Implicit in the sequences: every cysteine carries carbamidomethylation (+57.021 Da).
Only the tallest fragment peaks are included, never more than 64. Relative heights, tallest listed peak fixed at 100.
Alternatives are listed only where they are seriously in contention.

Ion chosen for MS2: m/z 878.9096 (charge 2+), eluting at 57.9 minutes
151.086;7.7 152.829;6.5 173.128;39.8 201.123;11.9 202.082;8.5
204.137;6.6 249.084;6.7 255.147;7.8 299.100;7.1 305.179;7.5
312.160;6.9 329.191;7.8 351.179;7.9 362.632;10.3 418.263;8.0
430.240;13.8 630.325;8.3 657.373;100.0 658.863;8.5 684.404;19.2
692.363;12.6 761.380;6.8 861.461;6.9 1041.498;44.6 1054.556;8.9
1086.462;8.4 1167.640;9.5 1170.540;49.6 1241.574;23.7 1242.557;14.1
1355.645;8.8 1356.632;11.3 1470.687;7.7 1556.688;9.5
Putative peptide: SISNNAEYGEYVTGPR (99%)
Modifications: none; Calculated mass: 1755.8064 Da; Precursor mass error: -1.0 ppm; Protein: Ketol-acid reductoisomerase (NADP(+)) (ilvC, Q1LPX7); Neutral mass: 1755.805 Da; Termini: one end was not made by the enzyme; Order not fixed by the main ion series: S1-I2, S3-N5, Y8-E10, Y11-V12, G14-R16
Assignments:
a2: 173.13
b2: 201.12
SN internal: 202.08
y2-NH3: 255.15
y3: 329.19
y4: 430.24
y6: 692.36
y9: 1041.50
y10: 1170.54
y11: 1241.57
y14: 1556.69

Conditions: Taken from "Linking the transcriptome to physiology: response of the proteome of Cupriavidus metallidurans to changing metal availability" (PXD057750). organism=Cupriavidus metallidurans CH34. Recorded for this sample: medium: Tris-buffered mineral salt medium with sodium gluconate. Protease: trypsin. How were the spectra acquired? On Orbitrap Exploris 480, using HCD.